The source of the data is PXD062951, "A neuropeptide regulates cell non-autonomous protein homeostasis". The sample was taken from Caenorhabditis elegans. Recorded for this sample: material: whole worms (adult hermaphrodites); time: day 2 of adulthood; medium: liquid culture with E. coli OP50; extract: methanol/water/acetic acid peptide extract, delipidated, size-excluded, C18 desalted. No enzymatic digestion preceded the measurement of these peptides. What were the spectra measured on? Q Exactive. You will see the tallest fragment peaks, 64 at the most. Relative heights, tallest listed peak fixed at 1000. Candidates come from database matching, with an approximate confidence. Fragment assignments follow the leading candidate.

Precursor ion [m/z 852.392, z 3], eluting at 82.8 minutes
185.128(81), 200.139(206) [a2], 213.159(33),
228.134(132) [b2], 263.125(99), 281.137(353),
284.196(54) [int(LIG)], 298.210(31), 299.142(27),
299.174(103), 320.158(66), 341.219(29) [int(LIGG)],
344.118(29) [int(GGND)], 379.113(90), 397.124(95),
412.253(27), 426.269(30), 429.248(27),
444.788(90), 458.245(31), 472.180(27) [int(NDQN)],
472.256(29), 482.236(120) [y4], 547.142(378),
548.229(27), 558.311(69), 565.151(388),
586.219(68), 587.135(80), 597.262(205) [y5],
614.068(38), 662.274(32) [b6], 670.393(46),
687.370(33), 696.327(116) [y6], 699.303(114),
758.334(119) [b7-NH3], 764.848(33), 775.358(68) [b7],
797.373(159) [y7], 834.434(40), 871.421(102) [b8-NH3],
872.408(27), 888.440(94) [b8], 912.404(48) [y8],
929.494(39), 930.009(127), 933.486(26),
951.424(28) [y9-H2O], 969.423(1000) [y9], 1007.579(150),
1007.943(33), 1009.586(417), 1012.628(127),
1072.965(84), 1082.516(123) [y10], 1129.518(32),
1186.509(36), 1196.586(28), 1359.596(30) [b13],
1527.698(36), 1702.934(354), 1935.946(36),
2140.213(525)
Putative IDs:
1. NIGDDFLIGGNDQNIGDTVDGSRY | 99%
Modifications: none | Formula: C107H163N31O42 | Calculated mass: 2554.1572 Da | Cleavages seen: 12 of 23 | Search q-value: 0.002 | Protein: FIP (Fungus-Induced Protein) Related (CELE_F46B6.13, Q565A5) | Position in protein: 25-48 | Species: Caenorhabditis elegans | Observed mass: 2554.154 Da | Order taken from the database: N1-I2, G3-F6, G9-Q13, G21-Y24